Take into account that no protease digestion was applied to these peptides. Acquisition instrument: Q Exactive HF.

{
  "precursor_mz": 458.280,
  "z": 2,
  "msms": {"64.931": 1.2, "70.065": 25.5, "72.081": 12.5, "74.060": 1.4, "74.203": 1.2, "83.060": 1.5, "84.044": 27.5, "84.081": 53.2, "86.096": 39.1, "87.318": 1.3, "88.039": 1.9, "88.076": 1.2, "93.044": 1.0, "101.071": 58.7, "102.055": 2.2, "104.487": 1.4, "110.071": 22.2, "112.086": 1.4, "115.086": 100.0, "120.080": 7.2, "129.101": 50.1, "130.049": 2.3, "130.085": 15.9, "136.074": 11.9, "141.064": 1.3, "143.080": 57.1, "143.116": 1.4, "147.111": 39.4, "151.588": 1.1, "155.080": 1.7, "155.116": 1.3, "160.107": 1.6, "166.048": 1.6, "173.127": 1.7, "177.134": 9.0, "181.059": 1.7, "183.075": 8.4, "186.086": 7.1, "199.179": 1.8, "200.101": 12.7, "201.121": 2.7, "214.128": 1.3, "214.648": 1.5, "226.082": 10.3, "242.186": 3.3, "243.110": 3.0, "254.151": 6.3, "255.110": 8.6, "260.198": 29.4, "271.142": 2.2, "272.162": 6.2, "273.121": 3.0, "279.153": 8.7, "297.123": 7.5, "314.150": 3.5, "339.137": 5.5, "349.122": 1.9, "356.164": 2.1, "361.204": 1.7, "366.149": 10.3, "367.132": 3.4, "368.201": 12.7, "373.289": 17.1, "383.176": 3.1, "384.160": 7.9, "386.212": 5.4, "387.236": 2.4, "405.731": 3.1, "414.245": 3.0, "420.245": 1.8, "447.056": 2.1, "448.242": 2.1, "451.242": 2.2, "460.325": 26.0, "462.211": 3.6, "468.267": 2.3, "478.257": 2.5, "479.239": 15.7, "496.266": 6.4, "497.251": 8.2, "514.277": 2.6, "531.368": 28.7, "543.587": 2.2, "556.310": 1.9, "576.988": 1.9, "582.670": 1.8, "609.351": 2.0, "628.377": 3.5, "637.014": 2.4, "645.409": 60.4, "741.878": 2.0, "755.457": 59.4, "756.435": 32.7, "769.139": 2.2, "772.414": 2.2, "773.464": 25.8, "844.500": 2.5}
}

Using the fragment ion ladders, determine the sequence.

The 2+ precursor at m/z 458.280 corresponds to a neutral mass of 914.545 Da.

From a start of water plus a proton (19.018), the y ions read from the C-terminal end:
y1 147.111: +128.093 = K
y2 260.198: +113.087 = L/I
y3 373.289: +113.091 = L/I
y4 460.325: +87.036 = S
y5 531.368: +71.043 = A
y6 645.409: +114.041 = N
y7 773.464: +128.055 = Q
y8 844.500: +71.036 = A
The gap from the last y ion to the whole peptide (MH+) is 71.05, which corresponds to A

From the N-terminus, the b series, with one proton (1.007) as its origin:
b2 143.080: +142.073 = perhaps A + A
b3 271.142: +128.062 = Q

The peptide in the match is AAQNASLLK, at 914.519 Da by calculation. The mass differences alone cannot distinguish L from I.

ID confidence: firm
Matched peaks:
ion	m/z
y1 +K	147.111
y2 +L	260.198
y3 +L	373.289
y4 +S	460.325
y5 +A	531.368
y6 +N	645.409
y7 +Q	773.464
y7^2	387.236
y8 +A	844.500
b2 +AA	143.080
b3 +Q	271.142
y1-H2O	129.101
y1-NH3	130.085
y2-H2O	242.186
y6-NH3	628.377
y7-H2O	755.457
y7-NH3	756.435
y8-NH3^2	414.245
a2	115.086
int. QN	243.110
int. ASL-H2O	254.151
int. NAS-H2O	255.110
int. ASL	272.162
int. NAS	273.121
int. AQN	314.150
int. NASL	386.212
imm Q-NH3	84.044
imm K-NH3	84.081
imm L/I	86.096
imm Q	101.071